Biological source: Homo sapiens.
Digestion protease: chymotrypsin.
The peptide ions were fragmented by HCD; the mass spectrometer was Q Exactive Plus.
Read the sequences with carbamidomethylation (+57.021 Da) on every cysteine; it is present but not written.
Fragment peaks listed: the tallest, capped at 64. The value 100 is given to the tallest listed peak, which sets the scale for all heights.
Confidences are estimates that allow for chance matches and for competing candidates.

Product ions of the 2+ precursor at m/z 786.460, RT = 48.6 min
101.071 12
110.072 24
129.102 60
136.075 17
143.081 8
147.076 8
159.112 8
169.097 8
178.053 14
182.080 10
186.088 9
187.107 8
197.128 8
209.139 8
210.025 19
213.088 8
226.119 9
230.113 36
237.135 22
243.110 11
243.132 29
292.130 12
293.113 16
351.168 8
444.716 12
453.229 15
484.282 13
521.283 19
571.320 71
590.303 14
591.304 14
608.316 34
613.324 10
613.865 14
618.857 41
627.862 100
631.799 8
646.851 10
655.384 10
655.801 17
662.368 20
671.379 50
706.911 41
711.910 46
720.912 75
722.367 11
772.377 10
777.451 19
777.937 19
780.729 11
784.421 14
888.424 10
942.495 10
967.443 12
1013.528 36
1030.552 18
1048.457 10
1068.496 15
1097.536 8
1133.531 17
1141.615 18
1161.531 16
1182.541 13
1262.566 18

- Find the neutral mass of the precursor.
  The value is 1570.905 Da, the product of (m/z − 1.00728) and 2.

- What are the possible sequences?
  KRLQEETGAKISVL (99%)

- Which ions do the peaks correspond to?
  * 101.071 = immonium Q
* 159.112 = int. SV-CO
* 169.097 = int. SV-H2O
* 187.107 = int. SV
* 230.113 = int. TGA
* 571.320 = b10 2+
* 618.857 = b11-H2O 2+
* 627.862 = b11 2+
* 655.384 = b5
* 662.368 = b12-H2O 2+
* 671.379 = b12 2+
* 711.910 = b13-H2O 2+
* 720.912 = b13 2+
* 777.451 = p-H2O 2+
* 777.937 = p-NH3 2+
* 784.421 = b6
* 942.495 = b8
* 1013.528 = b9
* 1141.615 = b10

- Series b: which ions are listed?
  b5, b6, b8, b9, b10, b11, b12 and b13.

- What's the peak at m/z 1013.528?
  The annotation at m/z 1013.528 is b9, which stands for the first 9 residues (KRLQEETGA), charge 1+.

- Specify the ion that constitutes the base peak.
  Ion b11 2+ is the peak at m/z 627.862: the first 11 residues (KRLQEETGAKI), charge 2+.

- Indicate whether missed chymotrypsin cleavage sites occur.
  1; cleavage was missed after L3.